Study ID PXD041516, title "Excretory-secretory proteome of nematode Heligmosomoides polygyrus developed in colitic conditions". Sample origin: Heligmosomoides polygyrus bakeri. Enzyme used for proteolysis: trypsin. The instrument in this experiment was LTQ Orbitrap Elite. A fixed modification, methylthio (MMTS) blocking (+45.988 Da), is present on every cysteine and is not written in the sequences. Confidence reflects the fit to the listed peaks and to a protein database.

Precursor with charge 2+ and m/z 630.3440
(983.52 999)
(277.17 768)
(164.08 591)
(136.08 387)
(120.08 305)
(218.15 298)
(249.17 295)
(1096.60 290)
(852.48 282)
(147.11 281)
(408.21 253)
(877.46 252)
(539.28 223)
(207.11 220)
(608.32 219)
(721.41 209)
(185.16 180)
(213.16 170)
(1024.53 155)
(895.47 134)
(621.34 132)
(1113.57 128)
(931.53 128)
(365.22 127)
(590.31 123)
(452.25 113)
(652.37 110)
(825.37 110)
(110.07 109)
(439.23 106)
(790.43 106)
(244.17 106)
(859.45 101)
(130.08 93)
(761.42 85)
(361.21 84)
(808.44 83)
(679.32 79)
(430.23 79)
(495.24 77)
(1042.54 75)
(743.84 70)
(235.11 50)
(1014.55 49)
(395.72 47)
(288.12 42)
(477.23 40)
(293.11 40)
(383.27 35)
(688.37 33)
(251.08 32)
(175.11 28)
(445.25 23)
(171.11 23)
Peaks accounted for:
983.52 → y_9
277.17 → b_2
164.08 → b_1
120.08 → Imm-F
218.15 → y_2
249.17 → a_2
1096.60 → y_10
852.48 → y_8
408.21 → b_3
877.46 → b_8-H2O
539.28 → y_5
207.11 → int(SF-CO)
608.32 → b_5
721.41 → b_6
1024.53 → b_9-H2O
895.47 → b_8
621.34 → p-H2O++
1113.57 → b_10
365.22 → y_3
590.31 → b_5-H2O
452.25 → y_4
652.37 → y_6
110.07 → Imm-H
439.23 → b_8-H2O++
790.43 → b_7-H2O
361.21 → b_6++
808.44 → b_7
495.24 → b_4
1042.54 → b_9
235.11 → int(SF)
1014.55 → a_9
395.72 → b_7-H2O++
477.23 → b_4-H2O
445.25 → int(LMSL)
Candidate: [Delta:H(2)C(2)]-HLMSLISSFAK [likely, 80%]
Precursor neutral mass: 1258.673 Da